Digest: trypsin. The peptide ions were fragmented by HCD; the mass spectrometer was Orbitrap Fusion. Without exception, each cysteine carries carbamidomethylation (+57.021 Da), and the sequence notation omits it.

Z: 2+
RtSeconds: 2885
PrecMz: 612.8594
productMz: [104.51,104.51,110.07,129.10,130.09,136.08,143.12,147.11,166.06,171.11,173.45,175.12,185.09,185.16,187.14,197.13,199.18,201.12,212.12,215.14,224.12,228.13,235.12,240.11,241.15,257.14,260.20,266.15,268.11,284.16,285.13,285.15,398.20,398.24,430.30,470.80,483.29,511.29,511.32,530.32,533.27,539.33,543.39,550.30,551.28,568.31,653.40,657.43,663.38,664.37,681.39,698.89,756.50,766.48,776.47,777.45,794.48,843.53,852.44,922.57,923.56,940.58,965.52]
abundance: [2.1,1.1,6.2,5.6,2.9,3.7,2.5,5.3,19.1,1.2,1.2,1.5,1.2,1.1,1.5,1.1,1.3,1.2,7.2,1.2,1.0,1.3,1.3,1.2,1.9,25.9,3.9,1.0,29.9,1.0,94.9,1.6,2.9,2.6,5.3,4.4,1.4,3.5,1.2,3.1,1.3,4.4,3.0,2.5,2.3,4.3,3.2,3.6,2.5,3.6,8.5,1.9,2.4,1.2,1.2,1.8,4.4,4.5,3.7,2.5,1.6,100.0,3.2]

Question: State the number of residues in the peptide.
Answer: It contains 11 residues.

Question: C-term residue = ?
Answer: Lysine, i.e. K.

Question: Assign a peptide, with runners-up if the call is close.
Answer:
1) FHPSVNLGIIK - 99%

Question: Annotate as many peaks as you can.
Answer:
* 147.11 = y1
* 260.20 = y2
* 430.30 = y4
* 543.39 = y5
* 657.43 = y6
* 756.50 = y7
* 843.53 = y8
* 940.58 = y9
* 470.80 = y9^2+
* 539.33 = y10^2+
* 285.13 = b2
* 852.44 = b8
* 965.52 = b9
* 129.10 = y1-H2O
* 130.09 = y1-NH3
* 922.57 = y9-H2O
* 923.56 = y9-NH3
* 530.32 = y10-H2O^2+
* 257.14 = a2
* 143.12 = internal LG-CO
* 171.11 = internal LG
* 185.09 = internal PS
* 228.13 = internal NL
* 235.12 = internal HP
* 266.15 = internal PSV-H2O
* 284.16 = internal PSV
* 285.15 = internal NLG
* 398.20 = internal PSVN
* 398.24 = internal NLGI
* 511.29 = internal PSVNL
* 568.31 = internal PSVNLG
* 110.07 = H immonium